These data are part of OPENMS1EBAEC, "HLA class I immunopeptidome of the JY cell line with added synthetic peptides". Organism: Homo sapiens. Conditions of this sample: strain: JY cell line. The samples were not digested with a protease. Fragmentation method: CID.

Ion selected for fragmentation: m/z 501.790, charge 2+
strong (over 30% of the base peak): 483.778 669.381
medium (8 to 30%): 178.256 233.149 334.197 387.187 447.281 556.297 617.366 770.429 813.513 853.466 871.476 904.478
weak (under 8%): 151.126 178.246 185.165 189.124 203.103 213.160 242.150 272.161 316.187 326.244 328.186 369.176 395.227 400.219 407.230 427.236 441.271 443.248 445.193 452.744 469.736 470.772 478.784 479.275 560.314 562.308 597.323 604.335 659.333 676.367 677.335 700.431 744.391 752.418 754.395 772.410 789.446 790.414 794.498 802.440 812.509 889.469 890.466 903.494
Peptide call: VLIDDLTTL 99%
Calculated monoisotopic mass: 1001.5645 Da
Intensity explained: 45%
Organism: Homo sapiens
Neutral mass: 1001.565 Da
Stretches of unproven order: V1-L2
Ions assigned: {"a2": 185.165, "internal TT": 203.103, "b2": 213.160, "y2": 233.149, "y3-H2O": 316.187, "b3": 326.244, "y3": 334.197, "b4": 441.271, "internal DDLT": 445.193, "y4": 447.281, "b5": 556.297, "y5": 562.308, "b6": 669.381, "y6": 677.335, "b7-H2O": 752.418, "b7": 770.429, "y7-H2O": 772.410, "y7": 790.414, "b8-H2O": 853.466, "b8": 871.476}